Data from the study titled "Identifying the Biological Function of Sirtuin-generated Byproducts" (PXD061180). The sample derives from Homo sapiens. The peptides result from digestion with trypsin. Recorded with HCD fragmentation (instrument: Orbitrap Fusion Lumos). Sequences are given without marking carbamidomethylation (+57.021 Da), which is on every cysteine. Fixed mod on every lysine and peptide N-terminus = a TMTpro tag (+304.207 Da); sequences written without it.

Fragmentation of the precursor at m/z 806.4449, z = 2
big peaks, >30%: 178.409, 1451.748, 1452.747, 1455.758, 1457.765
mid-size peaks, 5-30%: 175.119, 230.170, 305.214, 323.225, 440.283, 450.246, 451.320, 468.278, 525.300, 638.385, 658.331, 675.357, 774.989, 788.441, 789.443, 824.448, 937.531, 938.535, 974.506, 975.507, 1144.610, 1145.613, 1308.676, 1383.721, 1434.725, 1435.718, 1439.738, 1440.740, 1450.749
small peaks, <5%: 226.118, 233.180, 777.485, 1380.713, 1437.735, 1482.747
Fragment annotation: {"y_1": 175.119, "y_4": 450.246, "y_6": 675.357, "y_7": 788.441, "y_9": 974.506, "y_11": 1144.610, "b_1": 468.278, "b_2": 525.300, "b_3": 638.385, "b_5": 824.448, "b_6": 937.531, "y_6-NH3": 658.331, "b_8-NH3": 1145.613, "a_1": 440.283, "tag ion": 305.214, "b_6 13C": 938.535}
Potential peptides:
- YGLGELPQGFAR	near certain, 99%
Modifications: only the fixed ones
Formula: C68[13C]7H115N17[15N]2O20
Error: +0.7 ppm
Share of listed intensity explained: 24%
Cleavages seen: 7 of 11
Measured neutral mass: 1610.875 Da
Cleavage: one end was not made by the enzyme
Order not shown by the fragments: G4-E5, P7-Q8, G9-A11